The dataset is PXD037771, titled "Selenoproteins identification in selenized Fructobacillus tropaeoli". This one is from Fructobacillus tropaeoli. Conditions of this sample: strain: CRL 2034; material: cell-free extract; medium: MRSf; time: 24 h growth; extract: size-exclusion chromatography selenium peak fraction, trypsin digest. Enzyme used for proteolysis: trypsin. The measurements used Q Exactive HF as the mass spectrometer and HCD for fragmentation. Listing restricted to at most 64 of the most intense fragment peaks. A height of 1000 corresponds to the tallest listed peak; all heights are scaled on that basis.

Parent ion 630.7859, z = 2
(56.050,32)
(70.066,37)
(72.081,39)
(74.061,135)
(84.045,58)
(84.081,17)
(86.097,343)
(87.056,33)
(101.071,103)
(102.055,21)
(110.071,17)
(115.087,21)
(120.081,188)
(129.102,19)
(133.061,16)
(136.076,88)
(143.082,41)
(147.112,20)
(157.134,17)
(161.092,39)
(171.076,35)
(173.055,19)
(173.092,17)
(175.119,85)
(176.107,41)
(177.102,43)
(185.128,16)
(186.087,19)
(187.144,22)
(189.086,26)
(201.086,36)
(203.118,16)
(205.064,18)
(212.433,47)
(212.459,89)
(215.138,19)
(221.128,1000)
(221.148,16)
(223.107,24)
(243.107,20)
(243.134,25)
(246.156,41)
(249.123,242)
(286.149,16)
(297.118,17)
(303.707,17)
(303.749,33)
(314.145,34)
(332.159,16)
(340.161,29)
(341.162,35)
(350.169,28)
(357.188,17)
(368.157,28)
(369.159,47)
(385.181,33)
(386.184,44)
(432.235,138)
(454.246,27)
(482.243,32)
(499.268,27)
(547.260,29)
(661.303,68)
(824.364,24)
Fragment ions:
- 74.061: a1
- 87.056: imm N
- 120.081: imm F
- 136.076: imm Y
- 161.092: internal-TS-CO
- 171.076: internal-TS-H2O
- 175.119: y1
- 189.086: internal-TS
- 221.128: a2
- 246.156: y2
- 249.123: b2
- 332.159: b3-H2O
- 350.169: b3
- 432.235: y3
- 547.260: y4
- 661.303: y5
- 824.364: y6
Top hit: TFTSYNDWAR, firm, 99%
Elemental formula: C57H77N15O18; Precursor error: +0.1 ppm; Explained intensity: 56%; Order taken from the database: T1-F2